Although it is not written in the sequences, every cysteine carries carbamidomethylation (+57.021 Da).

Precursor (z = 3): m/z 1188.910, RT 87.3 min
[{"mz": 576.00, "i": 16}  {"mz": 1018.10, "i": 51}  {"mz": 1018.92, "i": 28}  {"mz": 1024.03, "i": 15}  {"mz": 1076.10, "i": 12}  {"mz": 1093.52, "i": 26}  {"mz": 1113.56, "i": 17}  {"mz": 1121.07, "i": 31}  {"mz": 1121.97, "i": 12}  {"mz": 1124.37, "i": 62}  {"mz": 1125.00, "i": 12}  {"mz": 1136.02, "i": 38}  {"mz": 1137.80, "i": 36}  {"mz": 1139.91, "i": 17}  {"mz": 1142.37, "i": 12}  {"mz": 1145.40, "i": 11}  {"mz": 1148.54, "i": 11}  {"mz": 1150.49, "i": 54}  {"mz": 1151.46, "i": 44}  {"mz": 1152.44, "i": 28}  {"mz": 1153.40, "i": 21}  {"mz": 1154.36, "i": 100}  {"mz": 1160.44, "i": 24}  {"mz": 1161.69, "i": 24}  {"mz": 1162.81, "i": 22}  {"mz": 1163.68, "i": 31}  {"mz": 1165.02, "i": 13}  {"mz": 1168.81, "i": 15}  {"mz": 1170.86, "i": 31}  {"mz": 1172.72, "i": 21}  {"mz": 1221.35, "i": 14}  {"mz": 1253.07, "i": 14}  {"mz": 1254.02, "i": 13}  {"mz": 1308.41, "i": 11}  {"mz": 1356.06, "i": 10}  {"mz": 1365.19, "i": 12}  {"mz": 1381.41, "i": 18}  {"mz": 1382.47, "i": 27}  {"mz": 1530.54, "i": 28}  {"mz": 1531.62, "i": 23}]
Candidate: CLGELICTLNAAN(+0.98)VPAGTEVVCAPPTAYIDFAR (40%); CLGELICTLN(+0.98)AANVPAGTEVVCAPPTAYIDFAR (15%); something unlisted (45%)
Observed mass: 3563.708 Da
Peak labels for the first candidate: y10²⁺ = 576.00, y19²⁺ = 1018.10, y21²⁺ = 1125.00, y10 = 1150.49, y10 13C = 1151.46, y22²⁺ = 1160.44, b22-H2O²⁺ = 1163.68, b22²⁺ = 1172.72, y11 = 1221.35, y24²⁺ = 1253.07, b26²⁺ = 1356.06, y12 = 1381.41, b14 = 1530.54, b14 13C = 1531.62

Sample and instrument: The digesting enzyme was trypsin. Note that fragmentation was by CID. Low-resolution MS/MS; allow 0.5 m/z on fragment masses.